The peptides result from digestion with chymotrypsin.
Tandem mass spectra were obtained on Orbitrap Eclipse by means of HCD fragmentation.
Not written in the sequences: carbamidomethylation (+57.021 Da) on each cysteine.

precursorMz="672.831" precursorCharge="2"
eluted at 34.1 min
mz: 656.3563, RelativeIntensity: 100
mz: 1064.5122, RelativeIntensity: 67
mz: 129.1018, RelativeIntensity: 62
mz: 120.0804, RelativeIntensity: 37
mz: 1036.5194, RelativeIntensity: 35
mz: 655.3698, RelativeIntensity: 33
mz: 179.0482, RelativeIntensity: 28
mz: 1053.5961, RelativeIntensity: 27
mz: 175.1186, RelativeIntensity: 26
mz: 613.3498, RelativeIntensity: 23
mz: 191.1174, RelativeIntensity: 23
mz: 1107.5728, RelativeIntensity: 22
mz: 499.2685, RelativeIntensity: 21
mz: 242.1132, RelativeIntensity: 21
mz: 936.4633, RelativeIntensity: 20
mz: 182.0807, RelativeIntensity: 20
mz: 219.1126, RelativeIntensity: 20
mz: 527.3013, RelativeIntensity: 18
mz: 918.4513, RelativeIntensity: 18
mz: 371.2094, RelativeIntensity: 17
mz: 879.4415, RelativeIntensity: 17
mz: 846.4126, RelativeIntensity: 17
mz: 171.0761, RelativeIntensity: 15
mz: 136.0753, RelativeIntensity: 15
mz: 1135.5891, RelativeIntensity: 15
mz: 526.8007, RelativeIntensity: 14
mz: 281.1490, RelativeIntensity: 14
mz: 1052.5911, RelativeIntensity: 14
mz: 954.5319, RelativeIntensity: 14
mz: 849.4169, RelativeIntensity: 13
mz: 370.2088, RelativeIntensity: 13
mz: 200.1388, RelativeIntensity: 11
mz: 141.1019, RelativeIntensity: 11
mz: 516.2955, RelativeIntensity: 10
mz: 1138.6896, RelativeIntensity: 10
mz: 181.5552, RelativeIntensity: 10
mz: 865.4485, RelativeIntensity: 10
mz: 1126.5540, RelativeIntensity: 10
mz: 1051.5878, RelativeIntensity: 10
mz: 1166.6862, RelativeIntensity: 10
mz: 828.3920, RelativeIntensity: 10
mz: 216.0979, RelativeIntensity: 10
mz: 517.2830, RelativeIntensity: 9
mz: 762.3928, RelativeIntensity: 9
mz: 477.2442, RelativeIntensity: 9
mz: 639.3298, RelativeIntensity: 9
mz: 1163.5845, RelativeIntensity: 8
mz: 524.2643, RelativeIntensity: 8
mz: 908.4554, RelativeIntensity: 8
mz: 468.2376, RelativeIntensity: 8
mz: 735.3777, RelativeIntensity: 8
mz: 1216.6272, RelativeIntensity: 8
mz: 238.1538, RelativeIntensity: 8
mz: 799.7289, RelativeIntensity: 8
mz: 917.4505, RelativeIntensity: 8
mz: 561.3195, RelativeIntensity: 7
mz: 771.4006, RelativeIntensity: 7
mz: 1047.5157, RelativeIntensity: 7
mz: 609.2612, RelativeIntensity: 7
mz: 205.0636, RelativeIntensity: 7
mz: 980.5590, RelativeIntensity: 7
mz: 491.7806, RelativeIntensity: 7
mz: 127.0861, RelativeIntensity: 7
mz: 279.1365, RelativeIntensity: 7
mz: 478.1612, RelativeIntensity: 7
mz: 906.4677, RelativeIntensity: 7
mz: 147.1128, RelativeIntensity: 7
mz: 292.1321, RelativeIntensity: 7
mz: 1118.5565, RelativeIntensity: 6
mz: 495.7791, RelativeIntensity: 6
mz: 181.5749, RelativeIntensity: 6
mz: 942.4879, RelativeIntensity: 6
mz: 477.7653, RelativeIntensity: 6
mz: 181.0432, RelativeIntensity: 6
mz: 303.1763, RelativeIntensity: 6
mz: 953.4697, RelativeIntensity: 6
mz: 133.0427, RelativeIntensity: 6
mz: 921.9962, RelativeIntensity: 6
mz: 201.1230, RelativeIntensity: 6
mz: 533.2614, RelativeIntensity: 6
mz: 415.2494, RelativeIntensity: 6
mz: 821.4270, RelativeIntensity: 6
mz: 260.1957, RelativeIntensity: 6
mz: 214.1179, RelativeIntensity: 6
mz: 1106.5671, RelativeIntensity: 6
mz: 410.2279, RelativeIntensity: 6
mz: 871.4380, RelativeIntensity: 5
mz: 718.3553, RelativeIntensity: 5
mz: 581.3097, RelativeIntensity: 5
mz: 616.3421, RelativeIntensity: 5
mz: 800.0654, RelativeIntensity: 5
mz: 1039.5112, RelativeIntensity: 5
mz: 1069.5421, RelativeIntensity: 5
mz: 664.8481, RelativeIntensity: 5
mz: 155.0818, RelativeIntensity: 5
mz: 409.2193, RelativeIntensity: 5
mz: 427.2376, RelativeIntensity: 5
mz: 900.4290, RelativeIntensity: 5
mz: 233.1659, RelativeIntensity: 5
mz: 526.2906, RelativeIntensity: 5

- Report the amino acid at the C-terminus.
  Tyrosine (Y)

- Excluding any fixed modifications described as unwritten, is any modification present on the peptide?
  No, there is none to report.

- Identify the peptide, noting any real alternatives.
  FASVRSGGSSQVY
P(correct): 99%

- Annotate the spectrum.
  y1 (182.0807), y2 (281.1490), y10 (1039.5112), y11 (1126.5540), b2 (219.1126), b5 (561.3195), b8 (762.3928), b9 (849.4169), b10 (936.4633), b11 (1064.5122), b12 (1163.5845), b10-H2O (918.4513), a2 (191.1174), a9 (821.4270), a10 (908.4554), a11 (1036.5194), a12 (1135.5891), Imm-F (120.0804), Imm-Y (136.0753)

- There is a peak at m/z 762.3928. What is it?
  The ion at m/z 762.3928 is b8, corresponding to the first 8 residues (FASVRSGG), charge 1+.

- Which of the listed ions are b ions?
  b2, b5, b8, b9, b10, b11 and b12.

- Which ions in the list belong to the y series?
  y1, y2, y10 and y11.